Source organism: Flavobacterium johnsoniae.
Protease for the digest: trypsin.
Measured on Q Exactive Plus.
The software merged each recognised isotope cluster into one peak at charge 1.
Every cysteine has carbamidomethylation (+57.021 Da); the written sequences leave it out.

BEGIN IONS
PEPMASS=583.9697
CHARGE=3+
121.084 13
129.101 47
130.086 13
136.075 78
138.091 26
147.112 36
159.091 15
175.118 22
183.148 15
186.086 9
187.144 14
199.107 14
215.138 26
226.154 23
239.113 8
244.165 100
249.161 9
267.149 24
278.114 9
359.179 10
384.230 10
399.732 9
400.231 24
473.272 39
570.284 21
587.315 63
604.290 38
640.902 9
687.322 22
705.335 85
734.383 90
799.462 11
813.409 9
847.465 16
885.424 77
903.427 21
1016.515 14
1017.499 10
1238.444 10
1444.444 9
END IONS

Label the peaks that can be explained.
m/z 147.112: y1
m/z 244.165: y2
m/z 473.272: y5
m/z 587.315: y6
m/z 734.383: y7
m/z 847.465: y8
m/z 604.290: b5
m/z 705.335: b6
m/z 903.427: b8
m/z 1016.515: b9
m/z 129.101: y1-H2O
m/z 130.086: y1-NH3
m/z 226.154: y2-H2O
m/z 570.284: y6-NH3
m/z 359.179: y7-NH3(2+)
m/z 687.322: b6-H2O
m/z 885.424: b8-H2O
m/z 267.149: a2
m/z 186.086: internal-NA
m/z 187.144: internal-TL-CO
m/z 199.107: internal-TP
m/z 215.138: internal-TL
m/z 239.113: internal-TH

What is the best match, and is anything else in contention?
* FFTHATPTLFNAGTPK (almost certain)

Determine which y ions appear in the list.
y1, y2, y5, y6, y7 and y8.

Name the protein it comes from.
Ribonucleoside-diphosphate reductase (SAMN05444388_11141, A0A1M5T9S9), residues 196 to 211; number of other genes with the same peptide: 1.